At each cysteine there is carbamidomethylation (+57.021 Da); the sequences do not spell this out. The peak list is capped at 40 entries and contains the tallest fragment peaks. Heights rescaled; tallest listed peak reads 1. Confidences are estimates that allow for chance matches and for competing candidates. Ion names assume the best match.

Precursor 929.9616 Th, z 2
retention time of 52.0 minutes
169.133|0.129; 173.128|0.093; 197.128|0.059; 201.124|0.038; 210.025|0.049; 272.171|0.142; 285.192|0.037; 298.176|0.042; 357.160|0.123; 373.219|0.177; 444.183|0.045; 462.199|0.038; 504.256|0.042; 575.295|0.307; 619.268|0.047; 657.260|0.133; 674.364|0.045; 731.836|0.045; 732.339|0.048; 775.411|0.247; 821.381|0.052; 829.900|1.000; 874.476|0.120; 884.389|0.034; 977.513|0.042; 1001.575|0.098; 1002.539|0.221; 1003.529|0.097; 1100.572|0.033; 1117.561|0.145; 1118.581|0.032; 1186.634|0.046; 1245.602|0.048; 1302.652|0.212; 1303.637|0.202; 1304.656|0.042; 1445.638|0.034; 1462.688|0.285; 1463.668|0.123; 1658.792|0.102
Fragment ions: 829.900 = y15++, 575.295 = y5, 1462.688 = y13, 775.411 = y7, 1002.539 = y9, 1302.652 = y12, 373.219 = y3, 1117.561 = y10, 272.171 = y2, 657.260 = int. PVCGQD, 169.133 = int. PV-CO, 357.160 = int. PVC, 874.476 = y8, 1658.792 = y15, 173.128 = a2, 197.128 = int. PV, 821.381 = y15-NH3++, 732.339 = y13++ isotope, 731.836 = y13++, 674.364 = y6, 298.176 = b3, 504.256 = y4, 201.124 = b2, 1445.638 = y13-NH3
Rank 1: SIPVCGQDQVTVAMTPR
Estimated confidence: secure, 99%
Molecular formula: C77H131N23O26S2 | Precursor mass error: +0.5 ppm | Intensity explained: 79% | Backbone bonds with an ion: 13 of 16 | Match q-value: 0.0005 | Protein match: Prothrombin (F2, P00734) | Residues: 182-198 | Specificity: one end was not made by the enzyme

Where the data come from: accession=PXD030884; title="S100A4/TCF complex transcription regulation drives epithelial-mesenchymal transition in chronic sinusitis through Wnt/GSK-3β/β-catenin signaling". Sampled organism(s): Homo sapiens. The sample: material: nasal mucosa tissue; clinical group: chronic rhinosinusitis. The enzyme used for digestion was trypsin. Fragment spectra were generated by HCD and measured on Q Exactive HF.